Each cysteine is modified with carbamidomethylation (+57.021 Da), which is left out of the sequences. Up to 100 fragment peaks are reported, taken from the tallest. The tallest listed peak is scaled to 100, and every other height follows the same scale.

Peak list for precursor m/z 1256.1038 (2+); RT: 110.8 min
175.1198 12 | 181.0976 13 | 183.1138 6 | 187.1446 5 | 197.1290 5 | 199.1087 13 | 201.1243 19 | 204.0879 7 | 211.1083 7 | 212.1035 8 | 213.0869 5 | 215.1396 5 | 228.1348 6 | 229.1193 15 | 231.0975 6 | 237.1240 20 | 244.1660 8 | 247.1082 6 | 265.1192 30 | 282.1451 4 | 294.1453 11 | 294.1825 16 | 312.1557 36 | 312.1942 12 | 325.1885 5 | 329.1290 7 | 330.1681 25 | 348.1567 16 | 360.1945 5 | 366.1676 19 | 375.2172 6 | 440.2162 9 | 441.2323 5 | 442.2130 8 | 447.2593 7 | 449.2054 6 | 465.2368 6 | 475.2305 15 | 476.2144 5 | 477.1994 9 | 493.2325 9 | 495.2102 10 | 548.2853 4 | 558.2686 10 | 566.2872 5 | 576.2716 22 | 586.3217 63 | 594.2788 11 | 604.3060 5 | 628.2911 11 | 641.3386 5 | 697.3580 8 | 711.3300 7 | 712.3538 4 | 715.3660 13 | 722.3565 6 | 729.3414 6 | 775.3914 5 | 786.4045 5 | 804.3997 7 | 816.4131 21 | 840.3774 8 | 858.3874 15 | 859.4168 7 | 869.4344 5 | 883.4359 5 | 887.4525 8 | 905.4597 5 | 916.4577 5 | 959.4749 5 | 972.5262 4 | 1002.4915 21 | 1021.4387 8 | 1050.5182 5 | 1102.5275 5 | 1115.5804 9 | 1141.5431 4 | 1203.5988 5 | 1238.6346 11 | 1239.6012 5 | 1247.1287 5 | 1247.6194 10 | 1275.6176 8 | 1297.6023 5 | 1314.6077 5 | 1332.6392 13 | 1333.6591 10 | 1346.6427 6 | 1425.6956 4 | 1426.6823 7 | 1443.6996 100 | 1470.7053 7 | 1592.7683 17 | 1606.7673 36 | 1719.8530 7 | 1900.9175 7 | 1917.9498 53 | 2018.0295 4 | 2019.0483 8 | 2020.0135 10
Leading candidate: EVTYTPTLYPACLWTEPNLDK
Probability: 90%
Competing matches: none found
Formula: C115H171N25O36S; Error: -4.3 ppm; Intensity explained: 69%; Backbone bonds with an ion: 14 of 20; Neutral mass: 2510.193 Da; Stretches of unproven order: E1-V2, P6-T7, P17-K21
Fragment ions:
181.0976  int(TP-H2O)
187.1446  int(TL-CO)
197.1290  int(TL-H2O)
199.1087  int(TP)
201.1243  a2+
211.1083  b2-H2O+
212.1035  int(PN)
213.0869  int(TE-H2O)
215.1396  int(TL)
228.1348  int(NL)
229.1193  b2+
231.0975  int(TE)
237.1240  int(TY-CO)
247.1082  int(TY-H2O)
265.1192  int(TY)
294.1825  int(PTL-H2O)
312.1557  b3-H2O+
312.1942  int(PTL)
325.1885  int(PNL)
329.1290  int(PAC)
330.1681  b3+
348.1567  int(TYT-H2O)
366.1676  int(TYT)
440.2162  int(PNLD)
442.2130  int(PACL)
465.2368  a4+
493.2325  b4+
566.2872  a5+
576.2716  b5-H2O+
586.3217  y5+
594.2788  b5+
628.2911  int(PACLW)
697.3580  y6-H2O+
715.3660  y6+
722.3565  y12++
729.3414  int(PACLWT)
816.4131  y7+
887.4525  b8-H2O+
905.4597  b8+
959.4749  y16++
1002.4915  y8+
1050.5182  b9-H2O+
1115.5804  y9+
1275.6176  y10+
1346.6427  y11+
1425.6956  y12-H2O+
1426.6823  y12-NH3+
1443.6996  y12+
1606.7673  y13+
1719.8530  y14+
1900.9175  y16-NH3+
1917.9498  y16+

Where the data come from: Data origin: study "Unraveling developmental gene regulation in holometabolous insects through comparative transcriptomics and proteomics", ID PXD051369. Sample species: Bombyx mori. Proteolytic enzyme: trypsin. Instrument: Orbitrap Exploris 480; fragmentation: HCD.